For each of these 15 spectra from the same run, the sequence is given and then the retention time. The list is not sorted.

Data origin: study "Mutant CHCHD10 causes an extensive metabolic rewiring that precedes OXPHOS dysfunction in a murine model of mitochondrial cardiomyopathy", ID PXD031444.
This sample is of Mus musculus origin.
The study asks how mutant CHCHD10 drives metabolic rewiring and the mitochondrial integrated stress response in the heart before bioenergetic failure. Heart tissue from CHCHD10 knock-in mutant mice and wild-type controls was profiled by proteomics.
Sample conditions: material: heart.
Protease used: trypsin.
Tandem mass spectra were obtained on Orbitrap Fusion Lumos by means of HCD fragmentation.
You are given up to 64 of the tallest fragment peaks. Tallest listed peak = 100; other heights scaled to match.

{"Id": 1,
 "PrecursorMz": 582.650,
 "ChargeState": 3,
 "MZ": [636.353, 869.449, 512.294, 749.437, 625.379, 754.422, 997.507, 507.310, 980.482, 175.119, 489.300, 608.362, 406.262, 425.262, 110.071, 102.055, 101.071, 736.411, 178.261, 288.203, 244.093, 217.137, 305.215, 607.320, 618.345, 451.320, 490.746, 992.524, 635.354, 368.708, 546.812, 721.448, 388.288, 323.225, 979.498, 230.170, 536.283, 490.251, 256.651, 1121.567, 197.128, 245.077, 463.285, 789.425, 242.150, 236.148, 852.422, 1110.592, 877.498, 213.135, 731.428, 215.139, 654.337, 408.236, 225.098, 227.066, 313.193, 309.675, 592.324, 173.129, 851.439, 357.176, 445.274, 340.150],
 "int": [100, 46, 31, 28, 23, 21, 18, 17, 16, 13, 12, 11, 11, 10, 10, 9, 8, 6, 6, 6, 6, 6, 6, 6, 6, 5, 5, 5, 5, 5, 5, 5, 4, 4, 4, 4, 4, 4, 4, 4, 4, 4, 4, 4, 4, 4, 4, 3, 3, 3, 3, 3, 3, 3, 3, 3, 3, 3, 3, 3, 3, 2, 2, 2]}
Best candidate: (+304.21)-TTELQDELSHLR
Confidence: secure
Interpreted peaks:
m/z 175.119: y1 +R
m/z 288.203: y2 +L
m/z 425.262: y3 +H
m/z 213.135: y3++
m/z 512.294: y4 +S
m/z 256.651: y4++
m/z 625.379: y5 +L
m/z 313.193: y5++
m/z 754.422: y6 +E
m/z 869.449: y7 +D
m/z 997.507: y8 +Q
m/z 1110.592: y9 +L
m/z 406.262: b1 +(+304.21)-T
m/z 507.310: b2 +T
m/z 636.353: b3 +E
m/z 749.437: b4 +L
m/z 877.498: b5 +Q
m/z 992.524: b6 +D
m/z 1121.567: b7 +E
m/z 408.236: y3-NH3
m/z 736.411: y6-H2O
m/z 368.708: y6-H2O++
m/z 851.439: y7-H2O
m/z 852.422: y7-NH3
m/z 979.498: y8-H2O
m/z 980.482: y8-NH3
m/z 490.251: y8-H2O++
m/z 490.746: y8-NH3++
m/z 489.300: b2-H2O
m/z 618.345: b3-H2O
m/z 731.428: b4-H2O
m/z 608.362: a3
m/z 225.098: int SH
m/z 227.066: int DE-H2O
m/z 242.150: int LQ
m/z 244.093: int QD
m/z 245.077: int DE
m/z 357.176: int LQD
m/z 101.071: Imm-Q
m/z 102.055: Imm-E
m/z 110.071: Imm-H
m/z 305.215: tag ion
Eluted at 60.0 min

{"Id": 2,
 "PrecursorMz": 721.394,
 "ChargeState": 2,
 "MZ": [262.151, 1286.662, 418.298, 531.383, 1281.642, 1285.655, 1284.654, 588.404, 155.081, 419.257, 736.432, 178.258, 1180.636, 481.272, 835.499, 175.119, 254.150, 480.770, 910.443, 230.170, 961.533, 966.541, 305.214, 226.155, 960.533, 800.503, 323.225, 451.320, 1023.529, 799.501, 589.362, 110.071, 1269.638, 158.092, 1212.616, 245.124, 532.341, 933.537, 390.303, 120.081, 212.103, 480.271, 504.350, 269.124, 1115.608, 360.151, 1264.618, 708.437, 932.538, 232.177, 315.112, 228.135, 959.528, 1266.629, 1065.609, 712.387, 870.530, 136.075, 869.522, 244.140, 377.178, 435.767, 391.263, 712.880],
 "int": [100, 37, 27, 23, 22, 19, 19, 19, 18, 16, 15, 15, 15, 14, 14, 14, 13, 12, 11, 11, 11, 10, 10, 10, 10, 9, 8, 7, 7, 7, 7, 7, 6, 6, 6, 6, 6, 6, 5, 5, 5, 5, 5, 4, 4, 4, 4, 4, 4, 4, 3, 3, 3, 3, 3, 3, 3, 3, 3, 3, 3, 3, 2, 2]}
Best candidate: (+304.21)-NIGFVMVDSR
Confidence: secure
Interpreted peaks:
m/z 175.119: y1 +R
m/z 262.151: y2 +S
m/z 377.178: y3 +D
m/z 910.443: y8
m/z 1023.529: y9 +I
m/z 419.257: b1 +(+304.21)-N
m/z 532.341: b2 +I
m/z 589.362: b3 +G
m/z 736.432: b4 +F
m/z 835.499: b5 +V
m/z 966.541: b6 +M
m/z 1065.609: b7 +V
m/z 1180.636: b8 +D
m/z 158.092: y1-NH3
m/z 244.140: y2-H2O
m/z 245.124: y2-NH3
m/z 360.151: y3-NH3
m/z 391.263: a1
m/z 504.350: a2
m/z 708.437: a4
m/z 712.387: precursor-H2O++
m/z 712.880: precursor-NH3++
m/z 120.081: Imm-F
m/z 305.214: tag ion
Eluted at 63.4 min

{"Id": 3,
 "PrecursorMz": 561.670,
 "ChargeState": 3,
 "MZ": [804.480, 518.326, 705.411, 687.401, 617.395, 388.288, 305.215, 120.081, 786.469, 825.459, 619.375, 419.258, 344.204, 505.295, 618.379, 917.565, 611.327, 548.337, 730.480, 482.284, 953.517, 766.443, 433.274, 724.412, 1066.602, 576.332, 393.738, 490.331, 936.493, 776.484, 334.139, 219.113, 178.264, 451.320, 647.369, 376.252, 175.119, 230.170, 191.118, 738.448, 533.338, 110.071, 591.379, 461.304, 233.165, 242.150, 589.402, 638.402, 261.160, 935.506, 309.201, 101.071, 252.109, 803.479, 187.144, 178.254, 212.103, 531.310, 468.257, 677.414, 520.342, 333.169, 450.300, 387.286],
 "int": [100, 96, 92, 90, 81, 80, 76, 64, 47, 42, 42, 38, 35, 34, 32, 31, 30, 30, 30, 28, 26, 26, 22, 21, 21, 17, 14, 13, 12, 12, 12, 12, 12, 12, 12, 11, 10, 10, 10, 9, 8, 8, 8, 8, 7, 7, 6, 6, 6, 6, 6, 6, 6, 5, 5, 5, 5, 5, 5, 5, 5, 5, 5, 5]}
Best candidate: (+304.21)-NVVLQTLEGHLR
Confidence: secure
Interpreted peaks:
m/z 175.119: y1 +R
m/z 482.284: y4 +GHL
m/z 611.327: y5 +E
m/z 724.412: y6 +L
m/z 825.459: y7 +T
m/z 953.517: y8 +Q
m/z 1066.602: y9 +L
m/z 419.258: b1 +(+304.21)-N
m/z 518.326: b2 +V
m/z 617.395: b3 +V
m/z 730.480: b4 +L
m/z 935.506: y8-H2O
m/z 936.493: y8-NH3
m/z 468.257: y8-H2O++
m/z 490.331: a2
m/z 589.402: a3
m/z 101.071: Imm-Q
m/z 110.071: Imm-H
m/z 305.215: tag ion
Eluted at 75.6 min

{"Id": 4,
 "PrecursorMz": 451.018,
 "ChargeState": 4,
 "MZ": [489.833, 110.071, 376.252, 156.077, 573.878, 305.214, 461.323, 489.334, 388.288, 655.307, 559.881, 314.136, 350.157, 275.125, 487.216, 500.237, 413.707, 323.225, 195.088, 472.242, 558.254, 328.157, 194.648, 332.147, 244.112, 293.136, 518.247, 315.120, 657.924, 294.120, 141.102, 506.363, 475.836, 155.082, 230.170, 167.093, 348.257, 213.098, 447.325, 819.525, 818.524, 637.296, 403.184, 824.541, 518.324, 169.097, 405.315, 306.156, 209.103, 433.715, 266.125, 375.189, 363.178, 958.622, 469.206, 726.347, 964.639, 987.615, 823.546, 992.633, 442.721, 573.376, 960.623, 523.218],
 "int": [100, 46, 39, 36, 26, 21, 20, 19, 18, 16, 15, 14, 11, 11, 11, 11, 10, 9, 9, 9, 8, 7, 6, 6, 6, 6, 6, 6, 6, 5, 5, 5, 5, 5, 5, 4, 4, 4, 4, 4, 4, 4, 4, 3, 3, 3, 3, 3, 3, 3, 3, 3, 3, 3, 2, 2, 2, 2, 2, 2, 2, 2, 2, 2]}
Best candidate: (+304.21)-ALK(+304.21)GPAPAHGHH
Confidence: secure
Interpreted peaks:
m/z 156.077: y1 +H
m/z 293.136: y2 +H
m/z 350.157: y3 +G
m/z 487.216: y4 +H
m/z 244.112: y4++
m/z 558.254: y5 +A
m/z 655.307: y6 +P
m/z 328.157: y6++
m/z 726.347: y7 +A
m/z 376.252: b1 +(+304.21)-A
m/z 489.334: b2 +L
m/z 461.323: b3++ +K(+304.21)
m/z 489.833: b4++ +G
m/z 573.878: b6++ +PA
m/z 657.924: b8++ +PA
m/z 275.125: y2-H2O
m/z 332.147: y3-H2O
m/z 469.206: y4-H2O
m/z 348.257: a1
m/z 141.102: int PA-CO
m/z 155.082: int GP
m/z 167.093: int HG-CO
m/z 169.097: int PA
m/z 195.088: int HG
m/z 209.103: int AH
m/z 266.125: int AHG
m/z 306.156: int PAH
m/z 363.178: int PAHG
m/z 403.184: int AHGH
m/z 500.237: int PAHGH
m/z 110.071: Imm-H
m/z 305.214: tag ion
Eluted at 13.4 min

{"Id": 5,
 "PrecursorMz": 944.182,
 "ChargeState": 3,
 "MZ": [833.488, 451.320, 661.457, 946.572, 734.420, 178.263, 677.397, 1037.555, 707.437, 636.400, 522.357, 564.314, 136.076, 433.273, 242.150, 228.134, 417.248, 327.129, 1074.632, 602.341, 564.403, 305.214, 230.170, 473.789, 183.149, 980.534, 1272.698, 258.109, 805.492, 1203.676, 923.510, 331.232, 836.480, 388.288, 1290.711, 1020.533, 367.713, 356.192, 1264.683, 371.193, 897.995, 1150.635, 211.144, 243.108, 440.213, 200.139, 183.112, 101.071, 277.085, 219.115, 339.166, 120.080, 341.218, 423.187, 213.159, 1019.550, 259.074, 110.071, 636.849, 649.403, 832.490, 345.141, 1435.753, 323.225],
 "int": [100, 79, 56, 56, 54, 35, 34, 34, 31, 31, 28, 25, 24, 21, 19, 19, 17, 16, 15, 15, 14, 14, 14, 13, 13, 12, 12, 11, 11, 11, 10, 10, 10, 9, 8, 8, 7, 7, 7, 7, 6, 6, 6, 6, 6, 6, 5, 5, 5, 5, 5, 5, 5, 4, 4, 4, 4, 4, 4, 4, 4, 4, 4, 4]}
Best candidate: (+304.21)-QMIGVLQESYLNLGGSEANAK(+304.21)
Confidence: secure
Interpreted peaks:
m/z 451.320: y1 +K(+304.21)
m/z 522.357: y2 +A
m/z 636.400: y3 +N
m/z 707.437: y4 +A
m/z 836.480: y5 +E
m/z 923.510: y6 +S
m/z 980.534: y7 +G
m/z 1037.555: y8 +G
m/z 1150.635: y9 +L
m/z 1264.683: y10 +N
m/z 433.273: b1 +(+304.21)-Q
m/z 564.314: b2 +M
m/z 677.397: b3 +I
m/z 734.420: b4 +G
m/z 833.488: b5 +V
m/z 946.572: b6 +L
m/z 1074.632: b7 +Q
m/z 1203.676: b8 +E
m/z 1290.711: b9 +S
m/z 1019.550: y8-H2O
m/z 1020.533: y8-NH3
m/z 1272.698: b9-H2O
m/z 1435.753: b10-H2O
m/z 649.403: a3
m/z 805.492: a5
m/z 200.139: int LN-CO
m/z 213.159: int VL
m/z 228.134: int LN
m/z 242.150: int LQ
m/z 258.109: int QE
m/z 327.129: int QES-H2O
m/z 341.218: int VLQ
m/z 345.141: int QES
m/z 371.193: int LQE
m/z 101.071: Imm-Q
m/z 136.076: Imm-Y
m/z 305.214: tag ion
Eluted at 92.5 min

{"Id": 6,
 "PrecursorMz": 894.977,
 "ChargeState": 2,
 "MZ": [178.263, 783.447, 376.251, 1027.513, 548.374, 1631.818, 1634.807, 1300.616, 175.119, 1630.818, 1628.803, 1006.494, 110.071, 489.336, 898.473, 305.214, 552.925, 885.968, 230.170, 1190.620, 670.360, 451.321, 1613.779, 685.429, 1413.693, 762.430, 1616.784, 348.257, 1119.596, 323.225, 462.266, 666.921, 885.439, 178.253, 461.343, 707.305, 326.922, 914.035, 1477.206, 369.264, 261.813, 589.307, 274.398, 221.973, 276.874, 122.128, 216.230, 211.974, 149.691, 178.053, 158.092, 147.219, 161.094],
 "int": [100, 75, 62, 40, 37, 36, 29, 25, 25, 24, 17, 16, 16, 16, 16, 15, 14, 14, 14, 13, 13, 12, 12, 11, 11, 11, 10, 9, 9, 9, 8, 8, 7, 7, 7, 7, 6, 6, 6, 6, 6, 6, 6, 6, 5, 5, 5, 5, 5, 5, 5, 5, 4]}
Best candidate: (+304.21)-AIGTDEDLAHSSIR
Confidence: secure
Interpreted peaks:
m/z 175.119: y1 +R
m/z 462.266: y4 +SSI
m/z 670.360: y6 +AH
m/z 783.447: y7 +L
m/z 898.473: y8 +D
m/z 1027.513: y9 +E
m/z 1300.616: y12 +GTD
m/z 1413.693: y13 +I
m/z 376.251: b1 +(+304.21)-A
m/z 489.336: b2 +I
m/z 762.430: b5 +GTD
m/z 1006.494: b7 +ED
m/z 1119.596: b8 +L
m/z 1190.620: b9 +A
m/z 158.092: y1-NH3
m/z 348.257: a1
m/z 461.343: a2
m/z 885.968: precursor-H2O++
m/z 110.071: Imm-H
m/z 305.214: tag ion
Eluted at 36.2 min

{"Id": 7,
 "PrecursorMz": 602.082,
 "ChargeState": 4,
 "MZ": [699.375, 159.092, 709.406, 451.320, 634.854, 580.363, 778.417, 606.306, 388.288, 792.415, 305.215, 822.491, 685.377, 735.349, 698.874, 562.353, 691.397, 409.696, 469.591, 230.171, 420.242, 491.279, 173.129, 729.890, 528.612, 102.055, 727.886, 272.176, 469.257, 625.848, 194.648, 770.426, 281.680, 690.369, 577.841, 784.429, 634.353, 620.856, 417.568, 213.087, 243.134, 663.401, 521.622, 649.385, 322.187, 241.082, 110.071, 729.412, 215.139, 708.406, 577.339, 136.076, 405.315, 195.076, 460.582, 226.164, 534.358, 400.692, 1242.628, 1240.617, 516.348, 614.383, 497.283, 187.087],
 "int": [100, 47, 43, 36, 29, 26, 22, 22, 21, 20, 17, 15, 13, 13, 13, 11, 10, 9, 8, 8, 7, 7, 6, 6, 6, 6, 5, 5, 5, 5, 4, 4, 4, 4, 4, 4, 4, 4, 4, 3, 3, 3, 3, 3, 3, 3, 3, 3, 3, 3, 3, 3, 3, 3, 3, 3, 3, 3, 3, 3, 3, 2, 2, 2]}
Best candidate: (+304.21)-DADETK(+304.21)EWIEEK(+304.21)
Confidence: secure
Interpreted peaks:
m/z 451.320: y1 +K(+304.21)
m/z 226.164: y1++
m/z 580.363: y2 +E
m/z 709.406: y3 +E
m/z 822.491: y4 +I
m/z 420.242: b1 +(+304.21)-D
m/z 491.279: b2 +A
m/z 606.306: b3 +D
m/z 735.349: b4 +E
m/z 634.854: b6++ +TK(+304.21)
m/z 699.375: b7++ +E
m/z 792.415: b8++ +W
m/z 562.353: y2-H2O
m/z 281.680: y2-H2O++
m/z 691.397: y3-H2O
m/z 625.848: b6-H2O++
m/z 690.369: b7-H2O++
m/z 215.139: int IE-CO
m/z 243.134: int IE
m/z 516.348: int TK(+304.21)-H2O
m/z 534.358: int TK(+304.21)
m/z 663.401: int ETK(+304.21)
m/z 102.055: Imm-E
m/z 159.092: Imm-W
m/z 305.215: tag ion
Eluted at 59.8 min

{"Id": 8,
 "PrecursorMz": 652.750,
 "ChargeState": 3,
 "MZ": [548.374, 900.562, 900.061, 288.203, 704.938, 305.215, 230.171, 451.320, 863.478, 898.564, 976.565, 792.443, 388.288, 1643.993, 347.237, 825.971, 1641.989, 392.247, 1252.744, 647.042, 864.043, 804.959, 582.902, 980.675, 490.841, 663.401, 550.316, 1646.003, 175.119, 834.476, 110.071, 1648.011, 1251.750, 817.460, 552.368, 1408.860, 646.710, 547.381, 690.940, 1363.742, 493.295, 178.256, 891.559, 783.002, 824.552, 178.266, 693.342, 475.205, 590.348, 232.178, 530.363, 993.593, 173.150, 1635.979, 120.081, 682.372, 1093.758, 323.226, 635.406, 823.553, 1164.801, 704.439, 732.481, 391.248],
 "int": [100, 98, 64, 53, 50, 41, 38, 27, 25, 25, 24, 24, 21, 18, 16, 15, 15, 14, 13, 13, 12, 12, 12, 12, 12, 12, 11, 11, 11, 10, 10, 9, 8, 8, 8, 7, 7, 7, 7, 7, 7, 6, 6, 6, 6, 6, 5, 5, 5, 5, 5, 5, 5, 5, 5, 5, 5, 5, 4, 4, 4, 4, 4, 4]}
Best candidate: (+304.21)-STGIEAIK(+304.21)PK(+304.21)
Confidence: secure
Interpreted peaks:
m/z 451.320: y1 +K(+304.21)
m/z 548.374: y2 +P
m/z 980.675: y3 +K(+304.21)
m/z 490.841: y3++
m/z 1093.758: y4 +I
m/z 547.381: y4++
m/z 1164.801: y5 +A
m/z 582.902: y5++
m/z 732.481: y8++ +GIE
m/z 783.002: y9++ +T
m/z 392.247: b1 +(+304.21)-S
m/z 493.295: b2 +T
m/z 550.316: b3 +G
m/z 663.401: b4 +I
m/z 792.443: b5 +E
m/z 863.478: b6 +A
m/z 976.565: b7 +I
m/z 1408.860: b8 +K(+304.21)
m/z 704.938: b8++
m/z 530.363: y2-H2O
m/z 635.406: a4
m/z 305.215: tag ion
Eluted at 46.6 min

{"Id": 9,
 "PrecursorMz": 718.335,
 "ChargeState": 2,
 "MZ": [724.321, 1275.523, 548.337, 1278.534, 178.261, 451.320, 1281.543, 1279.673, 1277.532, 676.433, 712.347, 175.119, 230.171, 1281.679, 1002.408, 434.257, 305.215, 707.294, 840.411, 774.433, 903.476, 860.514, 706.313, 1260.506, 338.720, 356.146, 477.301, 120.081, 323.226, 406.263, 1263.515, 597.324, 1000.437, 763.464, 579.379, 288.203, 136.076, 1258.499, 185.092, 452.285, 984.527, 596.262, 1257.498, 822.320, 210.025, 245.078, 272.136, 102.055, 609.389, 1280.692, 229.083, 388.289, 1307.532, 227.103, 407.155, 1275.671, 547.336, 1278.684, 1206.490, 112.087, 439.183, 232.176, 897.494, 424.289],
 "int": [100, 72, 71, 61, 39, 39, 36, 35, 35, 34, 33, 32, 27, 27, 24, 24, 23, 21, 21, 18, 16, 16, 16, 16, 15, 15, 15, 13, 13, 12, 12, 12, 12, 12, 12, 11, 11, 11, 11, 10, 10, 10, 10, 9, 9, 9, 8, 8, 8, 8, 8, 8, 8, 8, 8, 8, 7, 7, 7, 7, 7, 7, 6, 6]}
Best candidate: (+304.21)-EYDQC(+57.02)FNR
Confidence: secure
Interpreted peaks:
m/z 175.119: y1 +R
m/z 596.262: y4 +C(+57.02)FN
m/z 724.321: y5 +Q
m/z 1002.408: y7 +YD
m/z 434.257: b1 +(+304.21)-E
m/z 597.324: b2 +Y
m/z 712.347: b3 +D
m/z 840.411: b4 +Q
m/z 1000.437: b5 +C(+57.02)
m/z 272.136: y2-NH3
m/z 707.294: y5-NH3
m/z 822.320: y6-NH3
m/z 406.263: a1
m/z 407.155: int YDQ
m/z 102.055: Imm-E
m/z 112.087: Imm-R-NH3
m/z 120.081: Imm-F
m/z 136.076: Imm-Y
m/z 305.215: tag ion
Eluted at 26.0 min

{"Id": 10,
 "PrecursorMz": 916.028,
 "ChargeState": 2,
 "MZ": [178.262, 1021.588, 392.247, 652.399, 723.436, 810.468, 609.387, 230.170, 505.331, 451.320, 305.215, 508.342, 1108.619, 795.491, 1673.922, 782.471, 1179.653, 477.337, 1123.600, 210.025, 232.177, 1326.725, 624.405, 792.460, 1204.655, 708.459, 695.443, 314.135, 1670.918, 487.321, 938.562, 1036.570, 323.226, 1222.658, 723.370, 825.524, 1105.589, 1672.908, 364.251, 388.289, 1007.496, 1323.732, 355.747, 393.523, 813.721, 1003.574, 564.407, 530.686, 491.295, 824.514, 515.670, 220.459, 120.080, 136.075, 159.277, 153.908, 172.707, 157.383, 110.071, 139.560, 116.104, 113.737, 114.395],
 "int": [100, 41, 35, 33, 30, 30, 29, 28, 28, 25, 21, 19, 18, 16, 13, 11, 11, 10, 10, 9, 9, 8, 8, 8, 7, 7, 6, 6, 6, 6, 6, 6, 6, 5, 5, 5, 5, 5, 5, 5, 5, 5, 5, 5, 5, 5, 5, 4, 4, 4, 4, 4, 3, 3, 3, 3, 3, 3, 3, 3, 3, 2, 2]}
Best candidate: (+304.21)-SIFASPESVTGK(+304.21)
Confidence: secure
Interpreted peaks:
m/z 451.320: y1 +K(+304.21)
m/z 508.342: y2 +G
m/z 609.387: y3 +T
m/z 708.459: y4 +V
m/z 795.491: y5 +S
m/z 1021.588: y7 +PE
m/z 1108.619: y8 +S
m/z 1179.653: y9 +A
m/z 1326.725: y10 +F
m/z 392.247: b1 +(+304.21)-S
m/z 505.331: b2 +I
m/z 652.399: b3 +F
m/z 723.436: b4 +A
m/z 810.468: b5 +S
m/z 1036.570: b7 +PE
m/z 1123.600: b8 +S
m/z 1222.658: b9 +V
m/z 1003.574: y7-H2O
m/z 487.321: b2-H2O
m/z 792.460: b5-H2O
m/z 1105.589: b8-H2O
m/z 1204.655: b9-H2O
m/z 364.251: a1
m/z 477.337: a2
m/z 624.405: a3
m/z 695.443: a4
m/z 782.471: a5
m/z 314.135: int SPE
m/z 120.080: Imm-F
m/z 305.215: tag ion
Eluted at 63.4 min

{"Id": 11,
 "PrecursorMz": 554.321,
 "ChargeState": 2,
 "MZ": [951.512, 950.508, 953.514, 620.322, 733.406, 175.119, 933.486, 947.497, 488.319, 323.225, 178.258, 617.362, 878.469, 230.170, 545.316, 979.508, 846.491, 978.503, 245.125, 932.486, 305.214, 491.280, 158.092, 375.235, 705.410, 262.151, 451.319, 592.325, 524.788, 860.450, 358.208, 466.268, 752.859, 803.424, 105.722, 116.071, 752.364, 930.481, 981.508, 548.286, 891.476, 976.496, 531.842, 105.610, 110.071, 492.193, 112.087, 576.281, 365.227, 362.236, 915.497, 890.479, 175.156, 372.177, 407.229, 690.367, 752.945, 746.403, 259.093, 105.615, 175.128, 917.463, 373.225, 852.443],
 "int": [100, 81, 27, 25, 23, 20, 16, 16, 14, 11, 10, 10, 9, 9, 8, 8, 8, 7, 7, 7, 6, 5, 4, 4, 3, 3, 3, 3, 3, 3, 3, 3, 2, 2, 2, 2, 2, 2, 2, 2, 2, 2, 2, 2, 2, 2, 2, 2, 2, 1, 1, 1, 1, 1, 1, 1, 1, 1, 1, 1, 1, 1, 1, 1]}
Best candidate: (+304.21)-GEEILSR
Confidence: secure
Interpreted peaks:
m/z 175.119: y1 +R
m/z 262.151: y2 +S
m/z 375.235: y3 +L
m/z 488.319: y4 +I
m/z 617.362: y5 +E
m/z 746.403: y6 +E
m/z 362.236: b1 +(+304.21)-G
m/z 491.280: b2 +E
m/z 620.322: b3 +E
m/z 733.406: b4 +I
m/z 846.491: b5 +L
m/z 158.092: y1-NH3
m/z 245.125: y2-NH3
m/z 358.208: y3-NH3
m/z 592.325: a3
m/z 705.410: a4
m/z 545.316: precursor-H2O++
m/z 372.177: int EEI
m/z 112.087: Imm-R-NH3
m/z 305.214: tag ion
Eluted at 28.0 min

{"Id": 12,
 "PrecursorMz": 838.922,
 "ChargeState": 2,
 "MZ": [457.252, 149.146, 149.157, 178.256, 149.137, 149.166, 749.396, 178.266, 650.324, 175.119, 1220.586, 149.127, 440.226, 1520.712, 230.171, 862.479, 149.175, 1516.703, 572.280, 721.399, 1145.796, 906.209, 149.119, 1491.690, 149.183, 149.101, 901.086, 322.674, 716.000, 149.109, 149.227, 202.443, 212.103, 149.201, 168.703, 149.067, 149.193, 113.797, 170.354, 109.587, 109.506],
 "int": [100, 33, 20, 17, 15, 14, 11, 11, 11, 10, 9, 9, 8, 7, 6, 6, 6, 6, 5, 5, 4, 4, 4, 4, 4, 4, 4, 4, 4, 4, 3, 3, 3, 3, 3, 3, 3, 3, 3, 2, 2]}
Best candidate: (+304.21)-C(+57.02)NAVINEDPNAR
Confidence: secure
Interpreted peaks:
m/z 175.119: y1 +R
m/z 457.252: y4 +PNA
m/z 572.280: y5 +D
m/z 650.324: b3 +(+304.21)-C(+57.02)NA
m/z 749.396: b4 +V
m/z 862.479: b5 +I
m/z 1220.586: b8 +NED
m/z 440.226: y4-NH3
m/z 721.399: a4
m/z 212.103: int PN
Eluted at 24.7 min

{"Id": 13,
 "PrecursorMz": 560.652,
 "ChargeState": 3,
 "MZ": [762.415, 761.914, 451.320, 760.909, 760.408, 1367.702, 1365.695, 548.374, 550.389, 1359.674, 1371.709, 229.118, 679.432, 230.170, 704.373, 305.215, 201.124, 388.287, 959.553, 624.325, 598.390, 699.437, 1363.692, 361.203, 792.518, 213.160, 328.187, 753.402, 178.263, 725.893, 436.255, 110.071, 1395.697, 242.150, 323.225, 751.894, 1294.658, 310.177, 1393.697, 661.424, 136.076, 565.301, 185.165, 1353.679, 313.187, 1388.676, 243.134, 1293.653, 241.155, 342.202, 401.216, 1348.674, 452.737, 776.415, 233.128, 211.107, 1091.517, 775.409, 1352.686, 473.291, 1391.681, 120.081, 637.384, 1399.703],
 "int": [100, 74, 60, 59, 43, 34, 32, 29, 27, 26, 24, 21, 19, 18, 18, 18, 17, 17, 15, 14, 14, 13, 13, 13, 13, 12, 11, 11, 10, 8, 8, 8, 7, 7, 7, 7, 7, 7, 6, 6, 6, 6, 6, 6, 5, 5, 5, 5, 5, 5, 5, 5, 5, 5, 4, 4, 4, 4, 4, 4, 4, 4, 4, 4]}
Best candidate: (+304.21)-MERPYTFK(+304.21)
Confidence: secure
Interpreted peaks:
m/z 451.320: y1 +K(+304.21)
m/z 598.390: y2 +F
m/z 699.437: y3 +T
m/z 959.553: y5 +PY
m/z 436.255: b1 +(+304.21)-M
m/z 565.301: b2 +E
m/z 361.203: b3++ +R
m/z 704.373: b3-NH3
m/z 401.216: b4-NH3++
m/z 120.081: Imm-F
m/z 136.076: Imm-Y
m/z 305.215: tag ion
Eluted at 43.5 min

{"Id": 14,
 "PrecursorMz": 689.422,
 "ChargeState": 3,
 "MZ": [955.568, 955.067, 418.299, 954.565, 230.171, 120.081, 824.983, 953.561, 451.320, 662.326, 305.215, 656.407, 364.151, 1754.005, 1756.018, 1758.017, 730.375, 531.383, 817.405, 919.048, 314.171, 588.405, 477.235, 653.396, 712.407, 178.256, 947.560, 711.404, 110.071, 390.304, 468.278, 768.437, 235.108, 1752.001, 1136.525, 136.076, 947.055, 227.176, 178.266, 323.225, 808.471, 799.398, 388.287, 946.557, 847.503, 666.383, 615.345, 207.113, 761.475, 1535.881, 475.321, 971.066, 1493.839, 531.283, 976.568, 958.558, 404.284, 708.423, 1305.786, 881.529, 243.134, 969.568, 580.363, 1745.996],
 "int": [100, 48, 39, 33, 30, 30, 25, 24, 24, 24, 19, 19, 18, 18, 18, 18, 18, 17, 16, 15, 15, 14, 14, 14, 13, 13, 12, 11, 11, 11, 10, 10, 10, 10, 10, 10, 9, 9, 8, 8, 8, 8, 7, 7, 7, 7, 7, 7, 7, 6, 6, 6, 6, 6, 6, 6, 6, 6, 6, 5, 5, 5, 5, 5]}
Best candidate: (+304.21)-IITEGASILRQEK(+304.21)
Confidence: secure
Interpreted peaks:
m/z 451.320: y1 +K(+304.21)
m/z 580.363: y2 +E
m/z 708.423: y3 +Q
m/z 1305.786: y9
m/z 653.396: y9++
m/z 1535.881: y11 +TE
m/z 768.437: y11++
m/z 824.983: y12++ +I
m/z 418.299: b1 +(+304.21)-I
m/z 531.383: b2 +I
m/z 761.475: b4 +TE
m/z 976.568: b7 +GAS
m/z 808.471: b12++
m/z 847.503: y4-NH3
m/z 958.558: b7-H2O
m/z 390.304: a1
m/z 305.215: tag ion
Eluted at 71.2 min

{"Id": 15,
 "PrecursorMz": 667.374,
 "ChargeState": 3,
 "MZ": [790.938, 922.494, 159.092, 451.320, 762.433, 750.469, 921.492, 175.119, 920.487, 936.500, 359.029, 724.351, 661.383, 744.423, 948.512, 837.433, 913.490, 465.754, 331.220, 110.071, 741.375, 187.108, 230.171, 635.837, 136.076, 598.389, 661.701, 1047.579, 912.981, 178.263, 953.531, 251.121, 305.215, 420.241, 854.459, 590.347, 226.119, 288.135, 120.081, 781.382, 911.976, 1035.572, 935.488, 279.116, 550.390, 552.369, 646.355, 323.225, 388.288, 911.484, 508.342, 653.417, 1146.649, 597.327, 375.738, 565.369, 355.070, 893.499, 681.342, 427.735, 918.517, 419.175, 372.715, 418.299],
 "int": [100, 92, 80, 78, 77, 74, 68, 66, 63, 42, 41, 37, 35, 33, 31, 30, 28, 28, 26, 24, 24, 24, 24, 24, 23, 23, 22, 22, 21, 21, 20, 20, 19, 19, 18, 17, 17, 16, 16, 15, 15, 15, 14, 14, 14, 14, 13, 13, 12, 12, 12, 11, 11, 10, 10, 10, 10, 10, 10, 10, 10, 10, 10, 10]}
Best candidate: (+304.21)-DLGATWVVLGHSERR
Confidence: secure
Interpreted peaks:
m/z 175.119: y1 +R
m/z 331.220: y2 +R
m/z 741.375: y6
m/z 854.459: y7 +L
m/z 427.735: y7++
m/z 953.531: y8 +V
m/z 790.938: y14++
m/z 420.241: b1 +(+304.21)-D
m/z 590.347: b3 +LG
m/z 661.383: b4 +A
m/z 762.433: b5 +T
m/z 948.512: b6 +W
m/z 1047.579: b7 +V
m/z 1146.649: b8 +V
m/z 913.490: b14++
m/z 724.351: y6-NH3
m/z 837.433: y7-NH3
m/z 936.500: y8-NH3
m/z 1035.572: y9-NH3
m/z 744.423: b5-H2O
m/z 661.701: precursor-NH3+++
m/z 288.135: int TW
m/z 110.071: Imm-H
m/z 159.092: Imm-W
m/z 305.215: tag ion
Eluted at 57.4 min